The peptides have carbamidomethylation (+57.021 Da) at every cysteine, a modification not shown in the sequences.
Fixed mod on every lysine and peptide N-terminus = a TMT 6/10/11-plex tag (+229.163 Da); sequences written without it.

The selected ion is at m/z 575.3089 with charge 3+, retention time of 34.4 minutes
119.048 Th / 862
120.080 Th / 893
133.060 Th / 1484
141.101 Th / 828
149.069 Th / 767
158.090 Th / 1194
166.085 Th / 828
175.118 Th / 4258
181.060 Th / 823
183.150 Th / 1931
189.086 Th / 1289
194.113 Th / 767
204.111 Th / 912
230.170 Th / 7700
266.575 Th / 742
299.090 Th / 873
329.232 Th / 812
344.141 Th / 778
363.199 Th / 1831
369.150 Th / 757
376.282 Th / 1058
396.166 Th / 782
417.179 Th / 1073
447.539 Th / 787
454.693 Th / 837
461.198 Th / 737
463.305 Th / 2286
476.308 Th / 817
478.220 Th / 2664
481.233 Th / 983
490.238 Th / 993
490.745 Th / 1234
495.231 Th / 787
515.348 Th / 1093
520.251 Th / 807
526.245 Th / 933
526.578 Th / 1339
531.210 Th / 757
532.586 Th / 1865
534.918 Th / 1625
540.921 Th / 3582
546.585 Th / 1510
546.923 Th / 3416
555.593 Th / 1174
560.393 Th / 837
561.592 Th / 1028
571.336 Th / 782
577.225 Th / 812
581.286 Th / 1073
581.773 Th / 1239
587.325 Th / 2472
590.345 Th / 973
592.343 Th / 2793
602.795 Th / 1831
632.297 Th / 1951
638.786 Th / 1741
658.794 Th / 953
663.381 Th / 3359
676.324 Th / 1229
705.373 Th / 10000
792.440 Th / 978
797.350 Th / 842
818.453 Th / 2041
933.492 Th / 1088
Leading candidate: VFNDIDQAESK (prob. 0.99)
Modifications: only the fixed ones
Chemical formula: C70[13C]8H124N16[15N]2O25
Calculated mass: 1722.9194 Da
Precursor mass error: -8.4 ppm
Share of listed intensity explained: 34%
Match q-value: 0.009
Residues whose order the peaks leave open: none
Peaks accounted for: 120.080 Imm-F | 230.170 whole tag | 329.232 b1 | 344.141 int DID | 376.282 y1 | 463.305 y2 | 476.308 b2 | 590.345 b3 | 592.343 y3 | 663.381 y4 | 705.373 b4 | 818.453 b5 | 933.492 b6

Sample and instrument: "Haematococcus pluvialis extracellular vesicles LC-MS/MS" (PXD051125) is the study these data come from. Sample details: organism: Haematococcus pluvialis; material: extracellular vesicles from culture medium; treatment: high light (350 µmol/m2/s) and sodium acetate (45 mM) stress; extract: exosome protein extraction kit, tryptic peptides; method: TMT labelling, HPLC fractionation, LC-MS/MS. The proteins had been digested by trypsin.